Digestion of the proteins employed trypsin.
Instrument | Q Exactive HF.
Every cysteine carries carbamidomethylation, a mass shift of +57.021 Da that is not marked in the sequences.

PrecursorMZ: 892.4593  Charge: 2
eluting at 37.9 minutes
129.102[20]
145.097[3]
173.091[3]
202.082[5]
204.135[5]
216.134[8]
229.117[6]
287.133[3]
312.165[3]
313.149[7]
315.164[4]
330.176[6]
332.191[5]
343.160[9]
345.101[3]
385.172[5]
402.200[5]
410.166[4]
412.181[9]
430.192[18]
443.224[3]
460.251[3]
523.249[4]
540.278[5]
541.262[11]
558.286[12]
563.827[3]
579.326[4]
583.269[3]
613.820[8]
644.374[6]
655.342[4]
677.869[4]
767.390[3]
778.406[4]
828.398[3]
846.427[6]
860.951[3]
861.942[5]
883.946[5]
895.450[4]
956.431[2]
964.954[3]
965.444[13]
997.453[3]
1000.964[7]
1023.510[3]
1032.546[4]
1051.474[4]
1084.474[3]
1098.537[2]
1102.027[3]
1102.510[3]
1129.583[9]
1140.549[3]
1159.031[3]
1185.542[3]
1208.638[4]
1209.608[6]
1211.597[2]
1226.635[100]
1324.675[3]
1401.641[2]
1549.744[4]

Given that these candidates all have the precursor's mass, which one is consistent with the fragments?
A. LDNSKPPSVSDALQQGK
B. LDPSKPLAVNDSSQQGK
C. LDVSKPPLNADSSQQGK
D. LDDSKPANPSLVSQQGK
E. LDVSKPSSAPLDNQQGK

Chosen: A (LDNSKPPSVSDALQQGK).

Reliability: 0.99
Ion assignments: 204.135 y2 +GK, 332.191 y3 +Q, 460.251 y4 +Q, 644.374 y6 +AL, 846.427 y8 +SD, 1032.546 y10 +SV, 1129.583 y11 +P, 1226.635 y12 +P, 613.820 y12²⁺, 677.869 y13²⁺ +K, 778.406 y15²⁺ +NS, 229.117 b2 +LD, 343.160 b3 +N, 430.192 b4 +S, 558.286 b5 +K, 655.342 b6 +P, 1140.549 b11, 1211.597 b12 +A, 1324.675 b13 +L, 129.102 y1-H2O, 443.224 y4-NH3, 1208.638 y12-H2O, 1209.608 y12-NH3, 412.181 b4-H2O, 540.278 b5-H2O, 541.262 b5-NH3, 315.164 a3, 402.200 a4, 883.946 precursor-NH3²⁺, 202.082 internal NS, 216.134 internal SK, 312.165 internal NSK-H2O, 330.176 internal NSK, 583.269 internal PPSVSD
Probable co-eluting peptide: TANANTTAPTSDKNTTSSSEDSLFGR, 3+, precursor 891.75. Ions: 173.091 b2, 287.133 b3, 579.326 y5, 997.453 y9, 1185.542 y11